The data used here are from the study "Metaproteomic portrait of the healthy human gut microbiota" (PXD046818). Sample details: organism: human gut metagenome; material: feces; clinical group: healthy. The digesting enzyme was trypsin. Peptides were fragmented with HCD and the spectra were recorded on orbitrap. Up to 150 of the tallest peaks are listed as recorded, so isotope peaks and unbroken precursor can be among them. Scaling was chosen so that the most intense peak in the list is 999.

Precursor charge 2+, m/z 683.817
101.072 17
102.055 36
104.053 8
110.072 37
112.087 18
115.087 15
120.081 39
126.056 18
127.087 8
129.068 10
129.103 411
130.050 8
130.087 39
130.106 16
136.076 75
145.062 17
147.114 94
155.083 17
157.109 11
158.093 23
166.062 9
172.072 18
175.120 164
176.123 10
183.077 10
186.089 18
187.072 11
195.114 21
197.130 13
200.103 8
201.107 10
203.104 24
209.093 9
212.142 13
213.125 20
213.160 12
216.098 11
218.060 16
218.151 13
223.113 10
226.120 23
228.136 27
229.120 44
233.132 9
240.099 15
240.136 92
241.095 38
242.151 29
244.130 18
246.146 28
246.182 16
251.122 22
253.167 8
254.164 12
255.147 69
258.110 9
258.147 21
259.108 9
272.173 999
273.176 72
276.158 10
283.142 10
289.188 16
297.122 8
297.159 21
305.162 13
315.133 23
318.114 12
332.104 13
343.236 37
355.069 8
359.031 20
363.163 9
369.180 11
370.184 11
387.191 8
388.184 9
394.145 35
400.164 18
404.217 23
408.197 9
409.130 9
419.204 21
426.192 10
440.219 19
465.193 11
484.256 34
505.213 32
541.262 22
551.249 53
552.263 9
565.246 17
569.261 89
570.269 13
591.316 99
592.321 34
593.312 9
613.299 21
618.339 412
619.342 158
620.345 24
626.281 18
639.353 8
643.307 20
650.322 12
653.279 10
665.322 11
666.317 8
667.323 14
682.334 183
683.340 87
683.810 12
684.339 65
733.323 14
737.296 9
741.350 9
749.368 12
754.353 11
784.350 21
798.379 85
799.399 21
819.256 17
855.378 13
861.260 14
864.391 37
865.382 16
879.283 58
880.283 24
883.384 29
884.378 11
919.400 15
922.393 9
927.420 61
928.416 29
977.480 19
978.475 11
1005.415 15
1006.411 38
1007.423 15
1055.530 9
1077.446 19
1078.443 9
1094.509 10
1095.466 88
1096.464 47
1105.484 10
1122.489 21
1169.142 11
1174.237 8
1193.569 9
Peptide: [Gln->pyro-Glu]-QAEKEGQEPDPR, 99%
Elemental formula: C56H87N17O23
Calculated monoisotopic mass: 1365.6161 Da
Share of listed intensity explained: 42%
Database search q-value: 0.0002
Order not fixed by the main ion series: Q1-A2, E3-K4, P9-D10
Matched peaks: 101.072 = Imm-Q; 102.055 = Imm-E; 112.087 = Imm-R-NH3; 155.083 = a2; 157.109 = y1-H2O; 158.093 = y1-NH3; 175.120 = y1; 176.123 = y1 13C; 183.077 = b2; 186.089 = internal-GQ; 187.072 = internal-EG; 240.099 = internal-QE-H2O; 240.136 = internal-EK-H2O; 254.164 = y2-H2O; 255.147 = y2-NH3; 258.110 = internal-QE; 258.147 = internal-EK; 272.173 = y2; 273.176 = y2 13C; 297.122 = internal-EGQ-H2O; 315.133 = internal-EGQ; 369.180 = internal-EKE-H2O; 387.191 = internal-EKE; 440.219 = b4; 484.256 = y4; 541.262 = a5; 551.249 = b5-H2O; 569.261 = b5; 570.269 = b5 13C; 613.299 = y5; 626.281 = b6; 741.350 = y6; 798.379 = y7; 865.382 = b8-H2O; 883.384 = b8; 927.420 = y8; 928.416 = y8 13C; 1077.446 = b10-H2O; 1078.443 = b10-H2O 13C; 1095.466 = b10; 1096.464 = b10 13C